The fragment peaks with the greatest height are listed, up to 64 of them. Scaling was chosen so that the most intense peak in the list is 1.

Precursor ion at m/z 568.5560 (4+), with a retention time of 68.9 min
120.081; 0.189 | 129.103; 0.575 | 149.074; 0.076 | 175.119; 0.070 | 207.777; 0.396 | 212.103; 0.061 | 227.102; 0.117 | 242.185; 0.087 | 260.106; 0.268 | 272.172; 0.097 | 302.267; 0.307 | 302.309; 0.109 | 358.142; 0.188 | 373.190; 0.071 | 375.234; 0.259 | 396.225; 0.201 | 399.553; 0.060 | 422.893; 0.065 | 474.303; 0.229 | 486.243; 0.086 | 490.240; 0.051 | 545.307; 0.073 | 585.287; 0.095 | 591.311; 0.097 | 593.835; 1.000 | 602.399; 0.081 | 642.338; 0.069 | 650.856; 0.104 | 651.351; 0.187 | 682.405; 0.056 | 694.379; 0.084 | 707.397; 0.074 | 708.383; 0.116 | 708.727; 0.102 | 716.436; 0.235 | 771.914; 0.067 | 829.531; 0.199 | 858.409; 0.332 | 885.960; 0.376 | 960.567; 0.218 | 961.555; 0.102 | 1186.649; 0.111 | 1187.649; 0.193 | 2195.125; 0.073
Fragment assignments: 175.119 [y1 +R], 375.234 [y3 +LS], 474.303 [y4 +V], 602.399 [y5 +K], 716.436 [y6 +N], 829.531 [y7 +L], 960.567 [y8 +M], 545.307 [y9++ +E], 1186.649 [y10 +P], 593.835 [y10++], 396.225 [y10+++], 650.856 [y11++ +N], 707.397 [y12++ +I], 771.914 [y13++ +E], 885.960 [y15++ +PM], 260.106 [b2 +MQ], 373.190 [b3 +L], 642.338 [y11-NH3++], 212.103 [int. NP], 227.102 [int. PE], 242.185 [int. LK], 358.142 [int. PME]
Peptide call: MQLKPMEINPEMLNKVLSR
Confidence: confident, 99%
Theoretical neutral mass: 2270.1949 Da
Precursor error: -0.0 ppm
Cleavages seen: 15 of 18
Source protein: Ubiquitin carboxyl-terminal hydrolase isozyme L1 (UCHL1, P09936)
Position in protein: 1-19
Organism: Homo sapiens
Order taken from the database: M1-Q2, P5-M6, L17-S18

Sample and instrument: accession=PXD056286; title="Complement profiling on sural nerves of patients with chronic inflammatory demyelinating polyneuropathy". Sample species: Homo sapiens. Experimental condition: material: sural nerve. The proteins had been digested by trypsin. How were the spectra acquired? On Q Exactive HF, using HCD.